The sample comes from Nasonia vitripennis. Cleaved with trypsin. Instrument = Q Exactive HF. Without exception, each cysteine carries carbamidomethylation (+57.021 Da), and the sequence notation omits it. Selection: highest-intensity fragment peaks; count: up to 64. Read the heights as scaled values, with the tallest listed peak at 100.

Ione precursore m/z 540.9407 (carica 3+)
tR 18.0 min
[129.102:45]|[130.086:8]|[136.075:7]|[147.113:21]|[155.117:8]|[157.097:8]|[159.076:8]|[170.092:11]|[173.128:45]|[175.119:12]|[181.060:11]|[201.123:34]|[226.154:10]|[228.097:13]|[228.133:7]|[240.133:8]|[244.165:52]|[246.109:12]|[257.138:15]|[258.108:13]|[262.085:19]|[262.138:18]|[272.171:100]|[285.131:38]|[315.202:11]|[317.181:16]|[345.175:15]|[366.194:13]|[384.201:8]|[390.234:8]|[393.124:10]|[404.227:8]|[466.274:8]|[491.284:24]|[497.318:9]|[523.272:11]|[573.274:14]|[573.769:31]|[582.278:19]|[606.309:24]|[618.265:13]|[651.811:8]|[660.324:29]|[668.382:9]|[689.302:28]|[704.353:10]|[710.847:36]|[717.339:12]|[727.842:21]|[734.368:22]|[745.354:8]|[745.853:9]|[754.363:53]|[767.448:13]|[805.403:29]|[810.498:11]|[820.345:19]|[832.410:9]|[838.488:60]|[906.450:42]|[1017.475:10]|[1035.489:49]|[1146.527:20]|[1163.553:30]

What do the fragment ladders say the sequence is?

The uncharged mass of the precursor at m/z 540.9407 (3+) is 1619.800 Da.

y series | from C-terminus | start H2O + H+ (19.018):
y1 147.113: +128.095 = K
y2 262.138: +115.025 = D
y3 390.234: +128.096 = K
y4 491.284: +101.050 = T
y5 606.309: +115.025 = D
y6 734.368: +128.059 = Q
y7 805.403: +71.035 = A
y8 906.450: +101.047 = T
y9 1035.489: +129.039 = E
y10 1163.553: +128.064 = Q
From the final y ion to the full peptide (MH+): 457.25 = a stretch that the mass alone does not identify

These singly charged ions give only part of the sequence: [gap 457.25]QETAQDTKDK.

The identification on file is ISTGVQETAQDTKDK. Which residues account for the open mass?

457.25 Da is ISTGV, whose residues add up to 457.254.
Whole peptide: calculated 1619.800 Da, measured 1619.800.

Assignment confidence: 99%
Peak identities: [(147.113, "y1+"), (262.138, "y2+"), (390.234, "y3+"), (491.284, "y4+"), (606.309, "y5+"), (734.368, "y6+"), (805.403, "y7+"), (906.450, "y8+"), (1035.489, "y9+"), (1163.553, "y10+"), (582.278, "y10++"), (660.324, "y12++"), (710.847, "y13++"), (754.363, "y14++"), (201.123, "b2+"), (129.102, "y1-H2O+"), (130.086, "y1-NH3+"), (717.339, "y6-NH3+"), (1017.475, "y9-H2O+"), (1146.527, "y10-NH3+"), (573.274, "y10-H2O++"), (573.769, "y10-NH3++"), (651.811, "y12-NH3++"), (745.354, "y14-H2O++"), (745.853, "y14-NH3++"), (173.128, "a2+"), (157.097, "internal-GV"), (159.076, "internal-TG"), (228.097, "internal-STG-H2O"), (228.133, "internal-VQ"), (246.109, "internal-STG"), (258.108, "internal-QE"), (345.175, "internal-DTK")]
Likely co-fragmented peptide: NM[+15.9949]MAACDPR (2+), giving y1+ 175.119, b2+ 262.085, y2+ 272.171, b3+ 393.124, y5+ 618.265, y6+ 689.302, y7+ 820.345